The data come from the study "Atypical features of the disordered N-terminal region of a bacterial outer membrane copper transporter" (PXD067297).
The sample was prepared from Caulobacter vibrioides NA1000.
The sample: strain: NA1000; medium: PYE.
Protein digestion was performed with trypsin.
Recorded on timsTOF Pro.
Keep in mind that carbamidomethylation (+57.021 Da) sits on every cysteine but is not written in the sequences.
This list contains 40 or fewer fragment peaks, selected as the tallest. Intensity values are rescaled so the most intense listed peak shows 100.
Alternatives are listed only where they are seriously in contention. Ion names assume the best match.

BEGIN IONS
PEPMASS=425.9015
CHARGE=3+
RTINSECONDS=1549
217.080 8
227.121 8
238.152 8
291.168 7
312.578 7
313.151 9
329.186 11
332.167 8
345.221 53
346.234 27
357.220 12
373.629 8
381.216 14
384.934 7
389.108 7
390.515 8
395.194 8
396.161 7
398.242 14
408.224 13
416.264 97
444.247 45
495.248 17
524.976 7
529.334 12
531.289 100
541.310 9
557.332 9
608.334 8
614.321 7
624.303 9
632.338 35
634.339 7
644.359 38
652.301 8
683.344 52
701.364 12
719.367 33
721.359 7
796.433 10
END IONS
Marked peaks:
217.080: int. TD
313.151: b3-18
345.221: y3
408.224: y8-17^2
416.264: y4
444.247: b4
529.334: a5
531.289: y5
557.332: b5
614.321: y6-18
632.338: y6
644.359: b6
701.364: y7-18
719.367: y7
Best candidate: KDSILSTDAGLR (very high, 99%)
Molecular formula: C53H94N16O20
Monoisotopic mass: 1274.6830 Da
Error: -0.3 ppm
Share of listed intensity explained: 61%
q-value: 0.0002
Species: Caulobacter vibrioides
Observed mass: 1274.683 Da
Order taken from the database: K1-I4, G10-R12